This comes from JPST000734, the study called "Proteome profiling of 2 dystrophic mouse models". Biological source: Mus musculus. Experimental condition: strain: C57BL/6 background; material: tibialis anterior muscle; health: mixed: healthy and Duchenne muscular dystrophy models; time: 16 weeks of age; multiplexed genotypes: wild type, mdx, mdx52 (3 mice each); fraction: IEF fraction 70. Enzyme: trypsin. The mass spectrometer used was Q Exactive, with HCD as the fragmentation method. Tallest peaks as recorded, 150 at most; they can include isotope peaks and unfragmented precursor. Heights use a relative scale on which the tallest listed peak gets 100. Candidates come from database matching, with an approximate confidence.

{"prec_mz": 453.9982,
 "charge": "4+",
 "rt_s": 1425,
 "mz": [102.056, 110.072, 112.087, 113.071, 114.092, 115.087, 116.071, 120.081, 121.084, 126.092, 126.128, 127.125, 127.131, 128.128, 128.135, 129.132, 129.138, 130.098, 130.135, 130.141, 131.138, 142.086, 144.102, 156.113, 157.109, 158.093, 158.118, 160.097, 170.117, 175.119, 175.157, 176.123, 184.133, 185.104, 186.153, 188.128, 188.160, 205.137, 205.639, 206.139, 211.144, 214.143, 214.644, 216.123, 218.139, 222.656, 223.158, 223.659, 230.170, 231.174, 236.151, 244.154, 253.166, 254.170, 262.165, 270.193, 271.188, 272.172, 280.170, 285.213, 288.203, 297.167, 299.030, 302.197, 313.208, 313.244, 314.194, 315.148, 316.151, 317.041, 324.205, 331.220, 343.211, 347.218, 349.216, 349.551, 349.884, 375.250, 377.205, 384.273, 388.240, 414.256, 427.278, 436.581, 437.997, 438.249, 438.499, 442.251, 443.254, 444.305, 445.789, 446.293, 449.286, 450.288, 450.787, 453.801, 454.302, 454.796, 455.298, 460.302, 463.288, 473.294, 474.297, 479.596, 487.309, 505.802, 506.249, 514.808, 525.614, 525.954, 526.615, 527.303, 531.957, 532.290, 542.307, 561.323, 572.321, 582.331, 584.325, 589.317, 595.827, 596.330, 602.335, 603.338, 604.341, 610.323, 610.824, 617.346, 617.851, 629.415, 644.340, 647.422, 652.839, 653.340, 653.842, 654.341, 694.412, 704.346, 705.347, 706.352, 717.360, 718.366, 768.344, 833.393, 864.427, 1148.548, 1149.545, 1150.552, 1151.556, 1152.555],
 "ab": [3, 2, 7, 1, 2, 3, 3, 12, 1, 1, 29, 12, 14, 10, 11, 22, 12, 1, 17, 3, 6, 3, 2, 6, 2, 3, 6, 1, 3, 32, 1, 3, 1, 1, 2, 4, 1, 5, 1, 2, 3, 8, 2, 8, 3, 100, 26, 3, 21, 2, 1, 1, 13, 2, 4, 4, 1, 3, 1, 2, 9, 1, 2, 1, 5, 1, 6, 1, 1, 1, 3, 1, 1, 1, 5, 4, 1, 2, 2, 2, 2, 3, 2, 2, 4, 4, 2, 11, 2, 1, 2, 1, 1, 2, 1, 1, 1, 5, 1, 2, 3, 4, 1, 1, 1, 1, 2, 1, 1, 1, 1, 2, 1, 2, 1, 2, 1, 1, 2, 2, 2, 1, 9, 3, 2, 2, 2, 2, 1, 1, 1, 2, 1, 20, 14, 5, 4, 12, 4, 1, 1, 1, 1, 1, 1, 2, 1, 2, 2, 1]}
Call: (+229.16)-M(+15.99)EFDEK(+229.16)DLRR (0.98)
Mods: a TMT 6/10/11-plex tag on the N-terminus, oxidation on M1 and a TMT 6/10/11-plex tag on K6; Molecular formula: C72[13C]8H131N19[15N]2O24S; Calculated monoisotopic mass: 1811.9606 Da; Precursor error: +1.7 ppm; Intensity explained: 69%; Bonds covered: 7 of 9; Protein's organism: Mus musculus; Precursor neutral mass: 1811.964 Da
Fragment matches:
- Imm-E, 102.056
- Imm-R-17, 112.087
- Imm-F, 120.081
- Imm-F+i, 121.084
- tag reporter, 126.128
- tag reporter, 127.125
- tag reporter, 127.131
- tag reporter, 128.128
- tag reporter, 128.135
- tag reporter, 129.132
- tag reporter, 129.138
- tag reporter, 130.135
- tag reporter, 130.141
- tag reporter, 131.138
- y1-18, 157.109
- y1-17, 158.093
- y1, 175.119
- y1+i, 176.123
- y3-17^2, 214.143
- y3-17^2+i, 214.644
- y3^2, 222.656
- y3^2+i, 223.158
- y3^2+2i, 223.659
- intact tag, 230.170
- intact tag+i, 231.174
- int. LR, 270.193
- y4^2, 280.170
- y2-18, 313.208
- y2-17, 314.194
- y2, 331.220
- y6^3, 349.216
- y6^3+i, 349.551
- y6^3+2i, 349.884
- b1, 377.205
- y3-17, 427.278
- y8^3, 436.581
- prec-64^4, 437.997
- prec-64^4+i, 438.249
- prec-64^4+2i, 438.499
- b2-64, 442.251
- b2-64+i, 443.254
- y3, 444.305
- y5-17^2, 450.288
- y5-17^2+i, 450.787
- int. K(+229.16)D, 473.294
- int. K(+229.16)D+i, 474.297
- y9^3, 479.596
- int. EK(+229.16), 487.309
- b2, 506.249
- y6-17^2, 514.808
- y4-17, 542.307
- y7-17^2, 572.321
- int. DEK(+229.16)-18, 584.325
- b3-64, 589.317
- int. DEK(+229.16), 602.335
- int. DEK(+229.16)+i, 603.338
- int. DEK(+229.16)+2i, 604.341
- b4-64, 704.346
- b4-64+i, 705.347
- b4-64+2i, 706.352
- int. DEK(+229.16)D, 717.360
- int. DEK(+229.16)D+i, 718.366
- b4, 768.344
- b5-64, 833.393